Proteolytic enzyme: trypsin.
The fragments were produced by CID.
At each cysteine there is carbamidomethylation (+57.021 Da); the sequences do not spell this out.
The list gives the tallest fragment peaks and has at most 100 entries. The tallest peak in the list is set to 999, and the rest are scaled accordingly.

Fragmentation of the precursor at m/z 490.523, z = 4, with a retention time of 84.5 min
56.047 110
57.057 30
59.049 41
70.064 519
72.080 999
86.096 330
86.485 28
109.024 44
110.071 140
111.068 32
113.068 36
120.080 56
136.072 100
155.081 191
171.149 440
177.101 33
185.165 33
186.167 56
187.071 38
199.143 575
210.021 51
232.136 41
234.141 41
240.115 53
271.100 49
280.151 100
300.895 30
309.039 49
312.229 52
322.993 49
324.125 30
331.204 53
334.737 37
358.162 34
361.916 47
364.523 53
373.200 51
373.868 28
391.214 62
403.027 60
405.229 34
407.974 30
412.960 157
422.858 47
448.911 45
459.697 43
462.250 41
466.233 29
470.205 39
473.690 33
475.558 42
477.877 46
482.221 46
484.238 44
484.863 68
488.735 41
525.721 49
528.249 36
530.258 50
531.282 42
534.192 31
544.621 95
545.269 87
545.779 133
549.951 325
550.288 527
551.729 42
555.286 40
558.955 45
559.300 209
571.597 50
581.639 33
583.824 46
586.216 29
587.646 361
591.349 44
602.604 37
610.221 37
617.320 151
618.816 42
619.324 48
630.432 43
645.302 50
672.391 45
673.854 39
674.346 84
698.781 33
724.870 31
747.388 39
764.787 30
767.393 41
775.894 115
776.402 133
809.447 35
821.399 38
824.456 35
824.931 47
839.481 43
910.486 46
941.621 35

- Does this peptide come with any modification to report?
  None to report.

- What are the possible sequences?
  * VVLPGFIDAHTHLPMVGR (prob. 0.99)

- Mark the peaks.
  {"70.064": "imm. P", "72.080": "imm. V", "86.096": "imm. L/I", "110.071": "imm. H", "120.080": "imm. F", "155.081": "PG internal", "171.149": "a2+", "187.071": "DA internal", "199.143": "b2+", "232.136": "y2+", "280.151": "y5++", "312.229": "b3+", "331.204": "y3+", "405.229": "y7++", "462.250": "y4+", "530.258": "PGFID internal", "549.951": "y15+++", "550.288": "y15+++ isotope", "559.300": "y5+", "587.646": "y16+++", "617.320": "y11++", "672.391": "y6+", "673.854": "y12++", "747.388": "y13++", "767.393": "y14-NH3++", "775.894": "y14++", "776.402": "y14++ isotope", "809.447": "y7+", "910.486": "y8+"}

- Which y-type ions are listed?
  y2, y3, y4, y5, y6, y7, y8, y11, y12, y13, y14, y15 and y16.

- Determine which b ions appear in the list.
  b2 and b3.

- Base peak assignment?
  The ion at m/z 72.080 is imm. V, corresponding to the immonium ion of valine.

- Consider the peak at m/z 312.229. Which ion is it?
  At m/z 312.229: b3+, corresponding to the first 3 residues (VVL), charge 1+.